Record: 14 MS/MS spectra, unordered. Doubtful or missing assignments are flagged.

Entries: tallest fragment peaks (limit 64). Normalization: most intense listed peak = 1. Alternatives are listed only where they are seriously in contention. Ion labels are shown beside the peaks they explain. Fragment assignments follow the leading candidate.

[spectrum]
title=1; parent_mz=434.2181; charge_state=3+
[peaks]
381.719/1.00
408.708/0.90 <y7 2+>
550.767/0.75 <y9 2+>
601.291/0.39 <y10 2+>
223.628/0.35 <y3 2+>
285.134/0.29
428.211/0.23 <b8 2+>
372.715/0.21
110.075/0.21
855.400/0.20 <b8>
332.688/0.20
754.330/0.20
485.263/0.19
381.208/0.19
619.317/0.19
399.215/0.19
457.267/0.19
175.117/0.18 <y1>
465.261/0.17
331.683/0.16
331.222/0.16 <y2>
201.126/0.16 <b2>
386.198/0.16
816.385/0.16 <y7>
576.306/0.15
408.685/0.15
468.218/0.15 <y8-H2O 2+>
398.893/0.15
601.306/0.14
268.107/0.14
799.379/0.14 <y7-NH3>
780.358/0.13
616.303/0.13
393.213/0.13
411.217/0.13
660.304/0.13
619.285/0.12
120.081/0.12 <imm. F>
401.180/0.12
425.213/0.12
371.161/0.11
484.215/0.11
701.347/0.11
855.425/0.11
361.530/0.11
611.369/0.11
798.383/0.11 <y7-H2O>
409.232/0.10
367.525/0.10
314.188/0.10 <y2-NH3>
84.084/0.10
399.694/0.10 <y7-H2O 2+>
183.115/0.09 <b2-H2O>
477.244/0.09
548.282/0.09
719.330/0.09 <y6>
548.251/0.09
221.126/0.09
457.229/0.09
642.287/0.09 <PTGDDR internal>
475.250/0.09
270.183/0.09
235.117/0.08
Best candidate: VTFHPTGDDRR
Estimated confidence: 99%
Other possibilities: -

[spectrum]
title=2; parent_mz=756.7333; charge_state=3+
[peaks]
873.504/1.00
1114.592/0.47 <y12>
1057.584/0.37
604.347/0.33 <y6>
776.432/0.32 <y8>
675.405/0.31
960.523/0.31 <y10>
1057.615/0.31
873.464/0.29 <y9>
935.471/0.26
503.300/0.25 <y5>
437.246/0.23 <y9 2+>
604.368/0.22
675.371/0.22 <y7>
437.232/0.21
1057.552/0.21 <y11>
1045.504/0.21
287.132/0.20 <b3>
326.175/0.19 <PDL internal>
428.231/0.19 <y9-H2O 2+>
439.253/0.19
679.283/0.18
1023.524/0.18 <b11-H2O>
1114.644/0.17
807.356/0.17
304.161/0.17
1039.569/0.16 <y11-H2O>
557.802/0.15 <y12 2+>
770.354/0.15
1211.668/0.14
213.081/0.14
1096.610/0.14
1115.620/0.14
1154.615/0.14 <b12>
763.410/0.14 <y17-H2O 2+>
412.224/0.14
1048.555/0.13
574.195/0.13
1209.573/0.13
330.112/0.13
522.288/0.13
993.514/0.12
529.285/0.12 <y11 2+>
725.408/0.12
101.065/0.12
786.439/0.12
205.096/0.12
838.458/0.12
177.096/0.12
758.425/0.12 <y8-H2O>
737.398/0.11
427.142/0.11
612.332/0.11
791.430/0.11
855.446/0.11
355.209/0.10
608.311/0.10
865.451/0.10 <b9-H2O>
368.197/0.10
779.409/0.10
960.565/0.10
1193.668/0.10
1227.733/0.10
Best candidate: TGQPDLLGTGTLGPSPTATGTLGR
Estimated confidence: 90%
Other possibilities: -

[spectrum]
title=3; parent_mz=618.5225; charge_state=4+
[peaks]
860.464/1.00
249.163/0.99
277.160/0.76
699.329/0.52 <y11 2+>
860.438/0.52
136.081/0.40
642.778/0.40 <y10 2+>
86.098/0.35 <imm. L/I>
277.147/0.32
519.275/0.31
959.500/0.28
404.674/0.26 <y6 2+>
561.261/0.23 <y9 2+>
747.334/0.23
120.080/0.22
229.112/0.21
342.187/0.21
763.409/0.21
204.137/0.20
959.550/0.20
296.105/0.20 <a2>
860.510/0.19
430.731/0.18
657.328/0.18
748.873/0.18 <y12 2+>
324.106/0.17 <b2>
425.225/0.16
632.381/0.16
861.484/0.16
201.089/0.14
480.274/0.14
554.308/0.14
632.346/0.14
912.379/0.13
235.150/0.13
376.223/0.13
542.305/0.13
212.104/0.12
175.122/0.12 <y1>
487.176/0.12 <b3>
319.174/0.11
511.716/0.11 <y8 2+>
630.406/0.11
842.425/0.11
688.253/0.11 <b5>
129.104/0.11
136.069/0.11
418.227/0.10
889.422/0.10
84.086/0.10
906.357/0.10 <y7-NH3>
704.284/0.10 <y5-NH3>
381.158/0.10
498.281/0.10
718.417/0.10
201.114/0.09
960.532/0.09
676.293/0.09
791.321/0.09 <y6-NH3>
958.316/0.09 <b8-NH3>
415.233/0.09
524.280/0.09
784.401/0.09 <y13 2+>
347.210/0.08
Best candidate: C[+57.0215]YYSNTDAVIYVVDSC[+57.0215]DRDR
Estimated confidence: 90%
Other possibilities: -

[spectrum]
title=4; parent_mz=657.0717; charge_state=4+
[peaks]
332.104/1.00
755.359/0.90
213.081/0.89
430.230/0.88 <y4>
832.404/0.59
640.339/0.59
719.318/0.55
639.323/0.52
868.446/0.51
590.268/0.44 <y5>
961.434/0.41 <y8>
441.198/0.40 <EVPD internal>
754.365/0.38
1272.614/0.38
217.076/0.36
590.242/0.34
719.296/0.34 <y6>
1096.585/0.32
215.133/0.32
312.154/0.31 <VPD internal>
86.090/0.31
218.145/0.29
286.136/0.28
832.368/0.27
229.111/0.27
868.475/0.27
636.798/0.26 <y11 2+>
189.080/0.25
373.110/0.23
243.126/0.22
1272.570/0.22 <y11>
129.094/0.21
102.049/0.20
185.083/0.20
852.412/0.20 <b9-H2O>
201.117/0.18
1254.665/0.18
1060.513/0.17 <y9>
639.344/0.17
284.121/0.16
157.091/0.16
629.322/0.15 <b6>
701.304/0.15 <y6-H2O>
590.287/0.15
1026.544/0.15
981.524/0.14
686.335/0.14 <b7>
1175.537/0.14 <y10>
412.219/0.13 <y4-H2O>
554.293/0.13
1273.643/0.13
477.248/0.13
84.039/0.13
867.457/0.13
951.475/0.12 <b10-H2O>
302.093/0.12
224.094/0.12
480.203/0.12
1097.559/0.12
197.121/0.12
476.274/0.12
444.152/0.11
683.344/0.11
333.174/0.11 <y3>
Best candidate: LEGDLTGPSVGVEVPDVELEC[+57.0215]PDAK
Estimated confidence: 90%
Other possibilities: -

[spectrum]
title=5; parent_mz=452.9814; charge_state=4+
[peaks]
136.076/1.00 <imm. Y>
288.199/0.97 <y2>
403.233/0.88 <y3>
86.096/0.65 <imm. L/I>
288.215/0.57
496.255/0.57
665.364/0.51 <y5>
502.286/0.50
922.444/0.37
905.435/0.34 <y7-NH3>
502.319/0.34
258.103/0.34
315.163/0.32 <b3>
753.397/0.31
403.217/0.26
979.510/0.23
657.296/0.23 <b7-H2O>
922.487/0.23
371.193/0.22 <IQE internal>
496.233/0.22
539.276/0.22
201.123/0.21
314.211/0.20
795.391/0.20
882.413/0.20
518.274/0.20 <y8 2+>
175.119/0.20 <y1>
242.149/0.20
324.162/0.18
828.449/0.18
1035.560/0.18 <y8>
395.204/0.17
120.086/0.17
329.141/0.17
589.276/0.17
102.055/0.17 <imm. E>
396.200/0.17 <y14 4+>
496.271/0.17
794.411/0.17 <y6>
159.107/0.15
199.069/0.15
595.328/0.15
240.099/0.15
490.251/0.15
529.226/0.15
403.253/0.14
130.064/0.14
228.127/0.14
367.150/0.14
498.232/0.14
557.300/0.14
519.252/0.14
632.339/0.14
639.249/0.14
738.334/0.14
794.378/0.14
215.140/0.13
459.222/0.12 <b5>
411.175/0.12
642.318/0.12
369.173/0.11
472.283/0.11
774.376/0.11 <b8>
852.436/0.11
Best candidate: VQSGSESVIQEYVDLR
Estimated confidence: 99%
Other possibilities: -

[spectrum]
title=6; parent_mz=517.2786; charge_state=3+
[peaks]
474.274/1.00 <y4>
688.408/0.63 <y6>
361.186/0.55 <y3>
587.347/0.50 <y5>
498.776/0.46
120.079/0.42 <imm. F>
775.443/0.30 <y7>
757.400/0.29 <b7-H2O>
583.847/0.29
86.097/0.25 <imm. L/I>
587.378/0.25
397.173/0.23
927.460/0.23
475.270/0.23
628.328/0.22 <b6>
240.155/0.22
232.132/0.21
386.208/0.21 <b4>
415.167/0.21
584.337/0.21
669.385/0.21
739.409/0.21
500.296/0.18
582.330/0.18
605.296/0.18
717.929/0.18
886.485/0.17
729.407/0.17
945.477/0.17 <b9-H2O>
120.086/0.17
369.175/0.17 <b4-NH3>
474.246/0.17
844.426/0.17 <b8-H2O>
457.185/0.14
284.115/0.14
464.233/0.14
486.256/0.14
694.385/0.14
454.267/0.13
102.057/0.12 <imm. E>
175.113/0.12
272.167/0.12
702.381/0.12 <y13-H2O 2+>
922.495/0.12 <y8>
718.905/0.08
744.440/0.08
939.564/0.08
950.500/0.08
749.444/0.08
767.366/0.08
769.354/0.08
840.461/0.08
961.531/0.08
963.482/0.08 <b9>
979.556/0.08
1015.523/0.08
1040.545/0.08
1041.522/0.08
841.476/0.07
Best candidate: QGSLIEFSTILEGR
Estimated confidence: 99%
Other possibilities: -

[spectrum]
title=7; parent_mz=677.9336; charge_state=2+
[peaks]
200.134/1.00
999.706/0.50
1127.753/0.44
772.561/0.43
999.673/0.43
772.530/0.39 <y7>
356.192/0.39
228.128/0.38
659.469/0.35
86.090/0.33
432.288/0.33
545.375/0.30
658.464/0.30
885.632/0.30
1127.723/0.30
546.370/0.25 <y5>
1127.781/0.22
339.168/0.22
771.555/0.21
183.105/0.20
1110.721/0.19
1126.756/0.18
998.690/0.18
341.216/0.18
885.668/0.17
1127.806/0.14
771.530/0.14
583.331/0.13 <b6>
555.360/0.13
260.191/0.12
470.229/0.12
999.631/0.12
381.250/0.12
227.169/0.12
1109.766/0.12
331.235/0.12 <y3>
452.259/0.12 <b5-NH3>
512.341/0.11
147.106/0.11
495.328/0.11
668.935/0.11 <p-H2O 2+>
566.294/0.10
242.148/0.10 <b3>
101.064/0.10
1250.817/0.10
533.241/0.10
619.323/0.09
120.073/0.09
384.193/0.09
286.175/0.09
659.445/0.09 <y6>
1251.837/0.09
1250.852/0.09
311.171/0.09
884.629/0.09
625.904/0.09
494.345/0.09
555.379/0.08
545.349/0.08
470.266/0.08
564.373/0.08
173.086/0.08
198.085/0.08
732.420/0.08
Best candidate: AIGARNLLKSIAK
Estimated confidence: 65%
Other possibilities: NLQNLLILTAIK at M+1 (15%)

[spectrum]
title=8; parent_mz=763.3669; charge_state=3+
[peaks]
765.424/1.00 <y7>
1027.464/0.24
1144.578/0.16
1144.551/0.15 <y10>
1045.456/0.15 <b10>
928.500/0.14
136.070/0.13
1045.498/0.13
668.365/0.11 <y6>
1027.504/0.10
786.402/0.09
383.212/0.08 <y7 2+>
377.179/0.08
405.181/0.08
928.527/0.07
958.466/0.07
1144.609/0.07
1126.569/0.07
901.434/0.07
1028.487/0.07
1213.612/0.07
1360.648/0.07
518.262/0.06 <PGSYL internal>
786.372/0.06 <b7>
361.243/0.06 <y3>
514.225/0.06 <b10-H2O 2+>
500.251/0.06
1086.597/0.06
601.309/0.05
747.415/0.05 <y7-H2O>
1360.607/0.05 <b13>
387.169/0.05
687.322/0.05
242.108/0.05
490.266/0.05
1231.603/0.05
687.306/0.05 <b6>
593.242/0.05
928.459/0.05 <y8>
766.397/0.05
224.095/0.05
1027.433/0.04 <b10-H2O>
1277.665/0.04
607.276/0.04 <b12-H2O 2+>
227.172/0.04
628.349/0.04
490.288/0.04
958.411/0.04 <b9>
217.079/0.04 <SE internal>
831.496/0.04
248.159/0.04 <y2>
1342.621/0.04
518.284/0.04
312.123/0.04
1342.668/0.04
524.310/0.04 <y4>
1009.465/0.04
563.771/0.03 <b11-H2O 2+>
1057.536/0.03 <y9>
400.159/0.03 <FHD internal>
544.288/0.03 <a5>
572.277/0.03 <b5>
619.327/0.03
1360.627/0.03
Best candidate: TSVFHDVDGSVSEYPGSYLTK
Estimated confidence: 99%
Other possibilities: -

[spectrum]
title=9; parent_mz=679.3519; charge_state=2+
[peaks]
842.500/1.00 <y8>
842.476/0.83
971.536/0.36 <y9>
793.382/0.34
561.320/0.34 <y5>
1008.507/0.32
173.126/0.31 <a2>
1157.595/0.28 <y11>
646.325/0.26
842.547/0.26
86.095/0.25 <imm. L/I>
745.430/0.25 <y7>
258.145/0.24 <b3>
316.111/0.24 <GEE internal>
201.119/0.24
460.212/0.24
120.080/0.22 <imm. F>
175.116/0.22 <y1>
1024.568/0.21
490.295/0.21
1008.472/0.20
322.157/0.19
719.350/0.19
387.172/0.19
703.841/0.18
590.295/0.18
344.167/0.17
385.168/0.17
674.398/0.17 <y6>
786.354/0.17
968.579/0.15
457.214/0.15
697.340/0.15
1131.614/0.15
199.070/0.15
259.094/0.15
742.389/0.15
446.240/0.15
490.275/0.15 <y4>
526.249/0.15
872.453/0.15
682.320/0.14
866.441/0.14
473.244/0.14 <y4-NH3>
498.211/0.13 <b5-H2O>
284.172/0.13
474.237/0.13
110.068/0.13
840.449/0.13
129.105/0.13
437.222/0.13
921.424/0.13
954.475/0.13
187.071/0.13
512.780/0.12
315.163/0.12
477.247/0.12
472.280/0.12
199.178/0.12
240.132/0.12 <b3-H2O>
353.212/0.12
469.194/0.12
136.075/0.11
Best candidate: SLGEEPALAPAFR
Estimated confidence: 90%
Other possibilities: -

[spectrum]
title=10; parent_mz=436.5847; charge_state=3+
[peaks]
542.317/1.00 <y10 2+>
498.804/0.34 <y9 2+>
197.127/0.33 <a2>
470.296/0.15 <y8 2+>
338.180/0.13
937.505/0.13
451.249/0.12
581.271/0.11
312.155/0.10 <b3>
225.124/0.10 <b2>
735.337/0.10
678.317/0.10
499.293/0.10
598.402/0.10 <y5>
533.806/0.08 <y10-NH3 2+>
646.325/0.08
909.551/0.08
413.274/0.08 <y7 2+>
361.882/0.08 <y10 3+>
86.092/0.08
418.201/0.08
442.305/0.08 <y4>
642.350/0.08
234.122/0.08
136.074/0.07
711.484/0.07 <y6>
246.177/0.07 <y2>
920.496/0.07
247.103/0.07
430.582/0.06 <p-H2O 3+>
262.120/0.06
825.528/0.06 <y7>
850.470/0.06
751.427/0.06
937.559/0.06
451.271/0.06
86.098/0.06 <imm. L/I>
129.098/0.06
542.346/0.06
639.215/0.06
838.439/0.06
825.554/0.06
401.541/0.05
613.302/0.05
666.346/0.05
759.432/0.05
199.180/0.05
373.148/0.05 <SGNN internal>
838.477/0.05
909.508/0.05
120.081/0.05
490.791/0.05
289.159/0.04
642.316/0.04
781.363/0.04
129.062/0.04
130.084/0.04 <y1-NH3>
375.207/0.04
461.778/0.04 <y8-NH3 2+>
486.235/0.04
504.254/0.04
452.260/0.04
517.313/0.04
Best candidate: [-17.0265]-QLSGNNIRPVVK
Estimated confidence: 99%
Other possibilities: -

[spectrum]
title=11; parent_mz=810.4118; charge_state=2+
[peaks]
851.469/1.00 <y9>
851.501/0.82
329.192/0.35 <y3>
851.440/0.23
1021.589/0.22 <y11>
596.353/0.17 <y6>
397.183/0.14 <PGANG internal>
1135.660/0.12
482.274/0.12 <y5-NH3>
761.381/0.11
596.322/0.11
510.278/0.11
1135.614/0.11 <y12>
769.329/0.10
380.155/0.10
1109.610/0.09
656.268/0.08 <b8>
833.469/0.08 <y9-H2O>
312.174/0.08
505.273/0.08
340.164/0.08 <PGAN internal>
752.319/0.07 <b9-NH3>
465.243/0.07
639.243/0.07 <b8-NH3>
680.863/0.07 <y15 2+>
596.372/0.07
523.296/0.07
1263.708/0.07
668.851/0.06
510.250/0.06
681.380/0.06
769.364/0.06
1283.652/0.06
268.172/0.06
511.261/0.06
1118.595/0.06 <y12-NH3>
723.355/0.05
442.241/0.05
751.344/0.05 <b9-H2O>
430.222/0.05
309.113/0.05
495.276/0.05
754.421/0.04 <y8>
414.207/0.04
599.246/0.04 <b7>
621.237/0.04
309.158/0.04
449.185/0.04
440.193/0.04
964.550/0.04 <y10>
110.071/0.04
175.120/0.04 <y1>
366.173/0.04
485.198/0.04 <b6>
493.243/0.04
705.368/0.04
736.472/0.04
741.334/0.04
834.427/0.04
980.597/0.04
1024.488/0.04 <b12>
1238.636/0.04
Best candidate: DGSPGANGIPGTPGIPGR
Estimated confidence: 99%
Other possibilities: -

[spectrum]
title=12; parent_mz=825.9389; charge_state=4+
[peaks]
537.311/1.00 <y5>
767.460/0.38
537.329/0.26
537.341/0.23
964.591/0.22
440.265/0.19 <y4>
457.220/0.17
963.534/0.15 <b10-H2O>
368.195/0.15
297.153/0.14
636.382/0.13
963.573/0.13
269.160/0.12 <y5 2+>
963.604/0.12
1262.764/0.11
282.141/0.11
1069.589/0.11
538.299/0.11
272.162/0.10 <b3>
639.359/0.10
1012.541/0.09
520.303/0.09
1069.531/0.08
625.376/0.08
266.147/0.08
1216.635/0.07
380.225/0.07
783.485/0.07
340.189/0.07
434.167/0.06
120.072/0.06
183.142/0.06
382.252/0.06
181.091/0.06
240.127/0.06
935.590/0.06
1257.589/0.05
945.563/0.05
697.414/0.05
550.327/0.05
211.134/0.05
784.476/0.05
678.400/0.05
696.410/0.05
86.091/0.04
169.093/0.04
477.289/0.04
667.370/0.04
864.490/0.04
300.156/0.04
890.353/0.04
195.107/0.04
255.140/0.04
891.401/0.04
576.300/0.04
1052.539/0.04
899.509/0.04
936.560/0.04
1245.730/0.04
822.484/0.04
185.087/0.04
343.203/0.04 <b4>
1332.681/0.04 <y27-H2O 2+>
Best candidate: GTLAYLPPAPWSSLATPSALLGSSC[+57.0215]APPPPPAR
Estimated confidence: 60%
Other possibilities: -

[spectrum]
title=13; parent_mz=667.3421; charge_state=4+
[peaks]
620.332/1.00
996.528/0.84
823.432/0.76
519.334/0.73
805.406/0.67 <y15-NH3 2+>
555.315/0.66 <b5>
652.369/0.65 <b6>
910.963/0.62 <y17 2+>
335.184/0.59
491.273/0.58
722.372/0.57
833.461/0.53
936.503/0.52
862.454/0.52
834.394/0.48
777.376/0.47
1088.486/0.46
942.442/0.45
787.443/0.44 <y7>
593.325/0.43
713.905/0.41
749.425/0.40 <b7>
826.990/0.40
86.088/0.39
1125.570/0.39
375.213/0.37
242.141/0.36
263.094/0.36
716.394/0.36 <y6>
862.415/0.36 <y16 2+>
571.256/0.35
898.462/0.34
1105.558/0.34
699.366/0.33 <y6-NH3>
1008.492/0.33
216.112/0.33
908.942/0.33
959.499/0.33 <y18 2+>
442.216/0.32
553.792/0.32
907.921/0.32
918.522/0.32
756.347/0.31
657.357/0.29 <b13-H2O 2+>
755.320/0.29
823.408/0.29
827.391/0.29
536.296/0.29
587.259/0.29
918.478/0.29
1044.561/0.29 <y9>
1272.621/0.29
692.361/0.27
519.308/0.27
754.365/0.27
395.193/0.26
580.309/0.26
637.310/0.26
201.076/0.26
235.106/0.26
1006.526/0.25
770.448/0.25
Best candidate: AELQLPPPPPPGHYGAWAAQELQAK
Estimated confidence: 90%
Other possibilities: -

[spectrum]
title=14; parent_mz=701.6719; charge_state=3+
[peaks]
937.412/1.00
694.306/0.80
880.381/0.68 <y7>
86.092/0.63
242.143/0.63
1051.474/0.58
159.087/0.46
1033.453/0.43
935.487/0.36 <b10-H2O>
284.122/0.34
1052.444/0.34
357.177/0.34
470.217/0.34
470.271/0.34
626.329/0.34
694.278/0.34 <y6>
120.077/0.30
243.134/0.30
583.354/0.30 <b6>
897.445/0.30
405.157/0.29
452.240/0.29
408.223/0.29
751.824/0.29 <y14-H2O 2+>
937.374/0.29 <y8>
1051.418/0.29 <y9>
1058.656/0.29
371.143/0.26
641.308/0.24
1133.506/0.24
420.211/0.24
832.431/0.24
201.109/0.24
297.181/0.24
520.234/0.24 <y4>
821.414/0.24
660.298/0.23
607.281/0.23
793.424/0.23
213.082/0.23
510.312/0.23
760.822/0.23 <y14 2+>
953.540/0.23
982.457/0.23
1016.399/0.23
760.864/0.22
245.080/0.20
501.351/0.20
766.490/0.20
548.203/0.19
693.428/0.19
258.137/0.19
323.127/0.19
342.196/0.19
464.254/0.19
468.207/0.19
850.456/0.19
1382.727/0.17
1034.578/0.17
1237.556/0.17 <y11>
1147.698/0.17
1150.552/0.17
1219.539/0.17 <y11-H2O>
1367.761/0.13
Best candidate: AGLLDLPDASVNGWSSDEEK
Estimated confidence: 90%
Other possibilities: -

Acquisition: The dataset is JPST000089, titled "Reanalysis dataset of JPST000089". The sample was obtained from Homo sapiens. Enzyme: trypsin. MS/MS acquired on TripleTOF 5600.